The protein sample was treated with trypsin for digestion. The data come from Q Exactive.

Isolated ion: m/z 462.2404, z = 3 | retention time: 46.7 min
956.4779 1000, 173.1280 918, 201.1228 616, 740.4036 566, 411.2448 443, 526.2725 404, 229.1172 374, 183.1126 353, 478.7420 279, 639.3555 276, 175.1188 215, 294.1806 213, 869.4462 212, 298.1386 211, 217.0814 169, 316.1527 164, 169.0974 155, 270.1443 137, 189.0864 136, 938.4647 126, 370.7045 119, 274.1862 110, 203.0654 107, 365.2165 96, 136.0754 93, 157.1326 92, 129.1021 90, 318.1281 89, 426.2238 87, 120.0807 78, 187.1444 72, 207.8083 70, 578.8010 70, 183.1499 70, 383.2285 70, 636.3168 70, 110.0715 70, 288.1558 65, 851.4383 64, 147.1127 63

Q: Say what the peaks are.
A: H immonium 110.0715, y1 175.1188, int SE-CO 189.0864, a2 201.1228, int DS 203.0654, int SE 217.0814, b2 229.1172, y2 274.1862, a3 288.1558, b3-H2O 298.1386, b3 316.1527, int SET 318.1281, y6++ 370.7045, y3 411.2448, y7-H2O++ 426.2238, y8++ 478.7420, y4 526.2725, y10++ 578.8010, y11++ 636.3168, y5 639.3555, y6 740.4036, y7-H2O 851.4383, y7 869.4462, y8-H2O 938.4647, y8 956.4779

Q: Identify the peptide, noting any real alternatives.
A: LDSISETIDHVR, probability 99%

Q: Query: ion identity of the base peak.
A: At m/z 956.4779: y8, corresponding to the last 8 residues (SETIDHVR), charge 1+.

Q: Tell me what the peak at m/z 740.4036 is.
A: m/z 740.4036 is identified as y6, representing the last 6 residues (TIDHVR), charge 1+.

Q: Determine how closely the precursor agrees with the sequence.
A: Theoretical m/z = 462.2404, thus error = 0.0 ppm.